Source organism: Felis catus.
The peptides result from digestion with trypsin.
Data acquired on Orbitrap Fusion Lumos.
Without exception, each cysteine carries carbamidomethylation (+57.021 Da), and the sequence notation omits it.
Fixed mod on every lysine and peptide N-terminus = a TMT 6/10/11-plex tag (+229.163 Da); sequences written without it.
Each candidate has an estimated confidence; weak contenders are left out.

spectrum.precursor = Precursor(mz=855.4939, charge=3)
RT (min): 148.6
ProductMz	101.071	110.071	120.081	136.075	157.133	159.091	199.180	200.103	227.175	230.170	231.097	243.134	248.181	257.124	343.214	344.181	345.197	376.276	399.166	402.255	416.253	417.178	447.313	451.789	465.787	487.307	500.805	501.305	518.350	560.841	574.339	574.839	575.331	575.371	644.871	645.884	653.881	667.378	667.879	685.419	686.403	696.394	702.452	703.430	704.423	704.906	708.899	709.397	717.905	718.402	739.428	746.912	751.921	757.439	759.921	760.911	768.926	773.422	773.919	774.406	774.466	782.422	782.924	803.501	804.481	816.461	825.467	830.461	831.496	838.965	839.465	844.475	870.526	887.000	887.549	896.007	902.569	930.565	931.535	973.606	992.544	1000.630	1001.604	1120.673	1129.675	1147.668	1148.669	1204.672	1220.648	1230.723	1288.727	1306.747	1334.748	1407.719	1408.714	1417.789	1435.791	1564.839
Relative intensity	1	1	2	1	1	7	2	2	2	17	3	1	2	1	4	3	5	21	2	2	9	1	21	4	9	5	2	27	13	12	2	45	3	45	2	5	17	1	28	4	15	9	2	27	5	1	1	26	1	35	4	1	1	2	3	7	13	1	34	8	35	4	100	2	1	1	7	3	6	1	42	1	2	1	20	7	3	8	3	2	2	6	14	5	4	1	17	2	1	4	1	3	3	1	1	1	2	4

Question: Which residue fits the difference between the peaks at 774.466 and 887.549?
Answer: The observed gap, 113.083, agrees with the residue mass of leucine or isoleucine (L/I), 113.084.

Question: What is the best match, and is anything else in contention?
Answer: DKEVAFWTELLAQGAAK
Reliability: high
Other possibilities: none close

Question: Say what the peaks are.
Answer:
  376.28 y_1
  447.31 y_2
  518.35 y_3
  575.37 y_4
  703.43 y_5
  774.47 y_6
  887.55 y_7
  1000.63 y_8
  1129.68 y_9
  1230.72 y_10
  708.90 y_11++
  345.20 b_1
  702.45 b_2
  831.50 b_3
  416.25 b_3++
  930.57 b_4
  465.79 b_4++
  1001.60 b_5
  501.31 b_5++
  1148.67 b_6
  574.84 b_6++
  1334.75 b_7
  667.88 b_7++
  1435.79 b_8
  718.40 b_8++
  1564.84 b_9
  782.92 b_9++
  839.47 b_10++
  896.01 b_11++
  686.40 y_5-NH3
  757.44 y_6-NH3
  870.53 y_7-NH3
  343.21 b_2-NH3++
  1417.79 b_8-H2O
  709.40 b_8-H2O++
  773.92 b_9-H2O++
  774.41 b_9-NH3++
  830.46 b_10-H2O++
  887.00 b_11-H2O++
  803.50 a_3
  902.57 a_4
  973.61 a_5
  1120.67 a_6
  1306.75 a_7
  199.18 int LL-CO
  200.10 int AQ
  227.18 int LL
  231.10 int TE
  243.13 int EL
  257.12 int AQG
  344.18 int TEL
  399.17 int WTE-H2O
  417.18 int WTE
  487.31 int KE
  101.07 Q immonium
  120.08 F immonium
  159.09 W immonium
  230.17 cleaved tag

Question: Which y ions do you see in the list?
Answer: y1, y2, y3, y4, y5, y6, y7, y8, y9, y10 and y11.